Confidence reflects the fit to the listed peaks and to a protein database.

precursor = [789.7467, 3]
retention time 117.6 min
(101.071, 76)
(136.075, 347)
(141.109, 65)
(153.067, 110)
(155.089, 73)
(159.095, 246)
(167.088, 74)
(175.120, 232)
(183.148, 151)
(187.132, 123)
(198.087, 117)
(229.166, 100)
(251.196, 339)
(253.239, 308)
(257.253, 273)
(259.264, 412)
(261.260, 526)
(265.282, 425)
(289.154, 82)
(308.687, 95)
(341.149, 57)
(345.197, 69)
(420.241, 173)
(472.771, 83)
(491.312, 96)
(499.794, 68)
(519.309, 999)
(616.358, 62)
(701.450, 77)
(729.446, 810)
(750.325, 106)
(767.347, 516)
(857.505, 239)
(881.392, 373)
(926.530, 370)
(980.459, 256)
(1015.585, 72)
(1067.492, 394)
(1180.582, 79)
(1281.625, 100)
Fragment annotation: 175.120 = y1+ | 767.347 = y6+ | 881.392 = y7+ | 980.459 = y8+ | 1067.492 = y9+ | 1180.582 = y10+ | 1281.625 = y11+ | 420.241 = b1+ | 519.309 = b2+ | 616.358 = b3+ | 729.446 = b4+ | 857.505 = b5+ | 750.325 = y6-NH3+ | 926.530 = b6-H2O+ | 491.312 = a2+ | 701.450 = a4+ | 101.071 = imm(Q) | 136.075 = imm(Y)
Ranked matches:
  [TMTpro]-DVPLQSAATLSVNPC[Carbamidomethyl]TAYR 99%
Modified residues: a TMTpro tag on the N-terminus and carbamidomethylation on C15
Elemental formula: C96[13C]7H168N26[15N]2O33S
Calculated monoisotopic mass: 2366.2225 Da
Error: -1.8 ppm
Matched intensity: 58%
Bond coverage: 12 of 18
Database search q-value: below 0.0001
From protein: Enoyl-[acyl-carrier-protein] reductase, mitochondrial (Mecr, G3H1X7)
Taxon: Cricetulus griseus
Neutral mass: 2366.218 Da
Stretches of unproven order: S6-A8, P14-Y18

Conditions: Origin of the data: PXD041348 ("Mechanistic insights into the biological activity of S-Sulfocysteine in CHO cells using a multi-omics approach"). In terms of species, the sample is from Cricetulus griseus. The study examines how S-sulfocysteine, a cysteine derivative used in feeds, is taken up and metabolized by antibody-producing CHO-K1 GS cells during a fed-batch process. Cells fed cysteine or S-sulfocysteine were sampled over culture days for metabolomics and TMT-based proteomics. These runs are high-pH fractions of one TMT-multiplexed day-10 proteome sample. The sample: run type: fraction series; strain: CHO-K1 GS; material: cells; extract: tryptic peptides, high pH reversed-phase fraction; fraction: fraction 3. The protein sample was treated with trypsin for digestion. Instrument = timsTOF Pro.